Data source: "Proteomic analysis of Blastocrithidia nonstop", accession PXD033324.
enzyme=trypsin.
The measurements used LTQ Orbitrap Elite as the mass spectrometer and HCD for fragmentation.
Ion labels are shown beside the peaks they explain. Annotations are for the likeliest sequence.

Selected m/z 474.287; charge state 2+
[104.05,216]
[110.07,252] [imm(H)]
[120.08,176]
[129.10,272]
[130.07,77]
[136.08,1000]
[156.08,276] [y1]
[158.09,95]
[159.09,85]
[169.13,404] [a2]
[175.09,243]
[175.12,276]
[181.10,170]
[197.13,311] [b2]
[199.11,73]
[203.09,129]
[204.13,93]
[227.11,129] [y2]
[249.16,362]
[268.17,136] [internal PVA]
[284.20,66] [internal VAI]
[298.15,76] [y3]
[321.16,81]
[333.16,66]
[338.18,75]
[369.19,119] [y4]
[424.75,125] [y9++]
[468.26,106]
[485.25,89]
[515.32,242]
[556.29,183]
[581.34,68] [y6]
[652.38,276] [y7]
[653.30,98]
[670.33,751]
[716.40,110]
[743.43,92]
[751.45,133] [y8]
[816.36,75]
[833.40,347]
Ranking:
1) VPVAIVAAAH (confidence 99%)
PTMs: none
Share of listed intensity explained: 30%
Cleavages seen: 8 of 9
Observed mass: 946.559 Da
Peptide ends: one end was not made by the enzyme
Residues whose order the peaks leave open: I5-V6